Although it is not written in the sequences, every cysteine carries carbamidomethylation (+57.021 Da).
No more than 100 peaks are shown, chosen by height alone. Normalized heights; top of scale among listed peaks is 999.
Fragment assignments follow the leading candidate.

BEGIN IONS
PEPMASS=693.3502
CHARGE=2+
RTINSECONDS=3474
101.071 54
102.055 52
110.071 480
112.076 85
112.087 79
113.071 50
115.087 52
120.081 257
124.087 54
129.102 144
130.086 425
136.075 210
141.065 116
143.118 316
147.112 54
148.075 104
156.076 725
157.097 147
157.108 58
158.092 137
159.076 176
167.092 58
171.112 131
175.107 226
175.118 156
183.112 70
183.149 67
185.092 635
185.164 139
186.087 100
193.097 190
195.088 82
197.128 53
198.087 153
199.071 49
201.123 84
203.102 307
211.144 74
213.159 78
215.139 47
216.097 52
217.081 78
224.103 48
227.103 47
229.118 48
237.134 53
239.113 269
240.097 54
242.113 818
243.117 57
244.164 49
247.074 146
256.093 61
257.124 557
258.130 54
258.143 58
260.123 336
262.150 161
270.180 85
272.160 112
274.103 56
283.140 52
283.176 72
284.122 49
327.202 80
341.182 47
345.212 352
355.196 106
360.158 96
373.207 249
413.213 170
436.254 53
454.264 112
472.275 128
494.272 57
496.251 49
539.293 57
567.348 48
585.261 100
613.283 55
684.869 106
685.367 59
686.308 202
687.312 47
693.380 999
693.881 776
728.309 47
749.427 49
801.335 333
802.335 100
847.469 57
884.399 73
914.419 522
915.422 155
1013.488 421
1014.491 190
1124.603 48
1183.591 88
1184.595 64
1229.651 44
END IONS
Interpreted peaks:
- 156.076: y1+
- 257.124: y2+
- 413.213: y4+
- 585.261: y6+
- 686.308: y7+
- 801.335: y8+
- 914.419: y9+
- 1013.488: y10+
- 1183.591: y12+
- 203.102: b2+
- 260.123: b3+
- 373.207: b4+
- 472.275: b5+
- 239.113: y2-H2O+
- 185.092: b2-H2O+
- 242.113: b3-H2O+
- 355.196: b4-H2O+
- 454.264: b5-H2O+
- 567.348: b6-H2O+
- 175.107: a2+
- 345.212: a4+
- 129.102: int(GV-CO)
- 141.065: int(TG-H2O)
- 143.118: int(GI-CO)
- 157.097: int(GV)
- 159.076: int(TG)
- 171.112: int(GI)
- 183.112: int(VT-H2O)
- 185.164: int(IV-CO)
- 199.071: int(DT-H2O)
- 201.123: int(VT)
- 213.159: int(IV)
- 217.081: int(DT)
- 229.118: int(LD)
- 256.093: int(DTG-H2O)
- 258.143: int(GVT)
- 270.180: int(GIV)
- 272.160: int(TGI)
- 274.103: int(DTG)
- 110.071: Imm-H
- 243.117: b3-H2O+ iso1
- 258.130: y2+ iso1
- 687.312: y7+ iso1
- 802.335: y8+ iso1
- 915.422: y9+ iso1
- 1014.491: y10+ iso1
- 1184.595: y12+ iso1
Best candidate: TTGIVLDTGDGVTH
Assignment confidence: near certain
Mods: none
Calculated mass: 1384.6834 Da
Intensity explained: 61%
Cleavages seen: 10 of 13
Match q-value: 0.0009
Cleavage: one end was not made by the enzyme

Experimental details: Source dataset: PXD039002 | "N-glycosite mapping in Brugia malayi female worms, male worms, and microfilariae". Species of origin: Brugia malayi. Experimental condition: material: microfilariae; time: microfilariae; treatment: PNGase F deglycosylation in 18O water; extract: total tryptic peptides (no enrichment). The digest was prepared with trypsin. Measured on Q Exactive (HCD).